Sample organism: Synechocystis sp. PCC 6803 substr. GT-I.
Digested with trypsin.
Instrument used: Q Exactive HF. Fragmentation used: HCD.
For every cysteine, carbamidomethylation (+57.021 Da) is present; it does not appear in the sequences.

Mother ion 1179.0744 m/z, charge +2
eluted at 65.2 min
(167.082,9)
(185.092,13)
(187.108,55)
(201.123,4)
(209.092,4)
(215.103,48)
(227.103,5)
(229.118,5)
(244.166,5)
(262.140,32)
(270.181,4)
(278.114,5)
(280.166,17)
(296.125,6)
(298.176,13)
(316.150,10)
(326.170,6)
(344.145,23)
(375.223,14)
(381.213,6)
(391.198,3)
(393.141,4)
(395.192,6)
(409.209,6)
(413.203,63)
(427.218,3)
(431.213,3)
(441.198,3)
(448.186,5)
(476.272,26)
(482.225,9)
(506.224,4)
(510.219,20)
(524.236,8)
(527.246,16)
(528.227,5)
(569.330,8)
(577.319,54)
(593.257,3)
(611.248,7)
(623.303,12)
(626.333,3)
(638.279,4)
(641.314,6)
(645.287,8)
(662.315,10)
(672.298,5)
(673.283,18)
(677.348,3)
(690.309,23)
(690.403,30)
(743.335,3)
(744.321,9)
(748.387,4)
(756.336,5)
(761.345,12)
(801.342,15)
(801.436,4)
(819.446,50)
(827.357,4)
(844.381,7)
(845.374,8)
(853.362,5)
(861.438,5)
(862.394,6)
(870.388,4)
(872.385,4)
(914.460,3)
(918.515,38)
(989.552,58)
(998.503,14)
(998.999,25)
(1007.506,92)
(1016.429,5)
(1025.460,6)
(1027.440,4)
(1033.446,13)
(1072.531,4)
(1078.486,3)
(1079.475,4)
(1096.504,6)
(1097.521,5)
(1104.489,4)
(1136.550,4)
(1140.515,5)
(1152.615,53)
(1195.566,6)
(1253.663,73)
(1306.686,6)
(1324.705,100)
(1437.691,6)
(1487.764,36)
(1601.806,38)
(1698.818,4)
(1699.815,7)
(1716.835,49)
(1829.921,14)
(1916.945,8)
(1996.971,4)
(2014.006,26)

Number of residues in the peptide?
A total of 21 residues.

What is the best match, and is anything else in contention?
DVEPSLDNYATYAVEITTIDK
Confidence: firm

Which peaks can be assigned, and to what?
y(12) = 1324.705, y(18) 2+ = 1007.506, y(11) = 1253.663, a(4) = 413.203, y(9) = 989.552, a(2) = 187.108, y(5) = 577.319, y(10) = 1152.615, y(7) = 819.446, y(15) = 1716.835, b(2) = 215.103, y(14) = 1601.806, y(8) = 918.515, y(13) = 1487.764, y(2) = 262.140, y(6) = 690.403, y(4) = 476.272, y(18) = 2014.006, y(18)-NH3 2+ = 998.999, int PSLDNY = 690.309, b(3) = 344.145, b(5)-H2O = 510.219, int PSL-H2O = 280.166, int PSLDN = 527.246, y(16) = 1829.921, y(3) = 375.223, y(18)-H2O 2+ = 998.503, b(9) = 1033.446, int PS = 185.092, int PSL = 298.176, b(6)-H2O = 623.303, a(3) = 316.150, int PS-H2O = 167.082, y(17) = 1916.945, y(15)-NH3 = 1699.815, int VEP = 326.170, b(6) = 641.314, y(12)-H2O = 1306.686, int EP = 227.103, int NY = 278.114, b(7) = 756.336, b(9)-NH3 = 1016.429, b(5) = 528.227, int VE = 229.118, b(8)-NH3 = 853.362, b(8) = 870.388, b(10) = 1104.489, int LDNY = 506.224, int SL = 201.123, y(7)-H2O = 801.436, y(18)-NH3 = 1996.971, y(15)-H2O = 1698.818, int EP-H2O = 209.092, int DNY = 393.141, int EPSL = 427.218, int TTID = 431.213, b(4) = 441.198

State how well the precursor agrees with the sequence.
Compared with the calculated m/z (1179.0734), the error amounts to +0.9 ppm.

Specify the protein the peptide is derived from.
Sll1456 protein (sll1456, P73445), residues 203 to 223.

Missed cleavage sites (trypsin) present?
No.

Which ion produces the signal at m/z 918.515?
The annotation at m/z 918.515 is y(8), which stands for the last 8 residues (VEITTIDK), charge 1+.